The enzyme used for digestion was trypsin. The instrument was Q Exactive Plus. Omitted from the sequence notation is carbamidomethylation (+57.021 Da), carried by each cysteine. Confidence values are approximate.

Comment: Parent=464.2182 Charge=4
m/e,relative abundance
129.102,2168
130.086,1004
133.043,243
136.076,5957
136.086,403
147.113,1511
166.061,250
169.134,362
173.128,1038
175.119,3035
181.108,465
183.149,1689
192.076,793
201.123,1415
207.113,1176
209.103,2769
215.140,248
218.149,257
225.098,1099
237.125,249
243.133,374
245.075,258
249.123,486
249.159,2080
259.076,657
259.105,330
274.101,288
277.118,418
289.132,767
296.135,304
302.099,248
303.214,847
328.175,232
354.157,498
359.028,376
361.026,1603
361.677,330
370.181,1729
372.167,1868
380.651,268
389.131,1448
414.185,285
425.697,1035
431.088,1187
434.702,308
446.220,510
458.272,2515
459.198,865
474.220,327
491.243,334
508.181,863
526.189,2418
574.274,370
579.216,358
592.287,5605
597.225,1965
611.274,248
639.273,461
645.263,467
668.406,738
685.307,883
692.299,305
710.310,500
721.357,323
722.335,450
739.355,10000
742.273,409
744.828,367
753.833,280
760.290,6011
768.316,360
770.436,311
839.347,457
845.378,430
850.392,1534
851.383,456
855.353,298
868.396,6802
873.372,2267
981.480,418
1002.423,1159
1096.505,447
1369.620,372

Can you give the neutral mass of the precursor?
Mass (neutral) 1852.844 Da, computed as (m/z − 1.00728) × 4.

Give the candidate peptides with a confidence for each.
- IYAHSGEDIEFECKR: very high

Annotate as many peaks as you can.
{"immonium C(cam)": 133.043, "immonium Y": 136.076, "y1": 175.119, "int. AH-CO": 181.108, "int. AH": 209.103, "int. IE-CO": 215.140, "int. HS": 225.098, "int. IE": 243.133, "int. ED": 245.075, "int. EF-CO": 249.123, "a2": 249.159, "int. SGE": 274.101, "int. EF": 277.118, "int. CK": 289.132, "int. AHS": 296.135, "int. GED": 302.099, "y2": 303.214, "y5 2+": 370.181, "int. YAH": 372.167, "int. SGED": 389.131, "y6-H2O 2+": 425.697, "y6 2+": 434.702, "y3-NH3": 446.220, "int. YAHS": 459.198, "y7 2+": 491.243, "y4-H2O": 574.274, "y4": 592.287, "y11 2+": 685.307, "y5-NH3": 722.335, "y5": 739.355, "y12-H2O 2+": 744.828, "y12 2+": 753.833, "a8": 845.378, "y6-H2O": 850.392, "y6": 868.396, "b8": 873.372, "y7": 981.480, "y8": 1096.505}

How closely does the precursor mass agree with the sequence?
Calculation gives m/z 464.2176, hence an error of +1.2 ppm.